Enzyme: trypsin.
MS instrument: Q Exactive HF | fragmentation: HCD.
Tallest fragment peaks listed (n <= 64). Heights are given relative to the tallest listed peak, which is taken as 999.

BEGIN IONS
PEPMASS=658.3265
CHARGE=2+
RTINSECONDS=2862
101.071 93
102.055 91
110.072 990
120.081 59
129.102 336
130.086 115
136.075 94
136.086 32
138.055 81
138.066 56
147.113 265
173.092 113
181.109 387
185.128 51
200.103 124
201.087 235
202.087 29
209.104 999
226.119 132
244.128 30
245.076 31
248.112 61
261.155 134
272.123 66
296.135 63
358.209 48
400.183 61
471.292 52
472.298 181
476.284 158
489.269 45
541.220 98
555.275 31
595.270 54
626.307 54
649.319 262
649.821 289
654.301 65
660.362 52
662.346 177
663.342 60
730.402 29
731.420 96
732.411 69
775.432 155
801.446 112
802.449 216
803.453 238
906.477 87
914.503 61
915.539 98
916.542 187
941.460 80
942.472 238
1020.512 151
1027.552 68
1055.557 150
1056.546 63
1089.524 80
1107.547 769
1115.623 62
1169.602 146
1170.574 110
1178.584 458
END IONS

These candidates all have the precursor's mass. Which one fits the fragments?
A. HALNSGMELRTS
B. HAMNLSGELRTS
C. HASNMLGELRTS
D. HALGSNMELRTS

Answer: C
Looking at matched b and y ions, we get 5 for A, 7 for B, 12 for C and 5 for D.

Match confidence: 0.99
Identified fragments: 102.055 (Imm-E), 110.072 (Imm-H), 181.109 (a2), 209.104 (b2), 296.135 (b3), 476.284 (y4), 541.220 (b5), 555.275 (b10^2+), 626.307 (a6), 649.319 (precursor-18^2+), 649.821 (precursor-17^2+), 654.301 (b6), 662.346 (y6), 775.432 (y7), 906.477 (y8), 1020.512 (y9), 1089.524 (y10-18), 1107.547 (y10), 1178.584 (y11)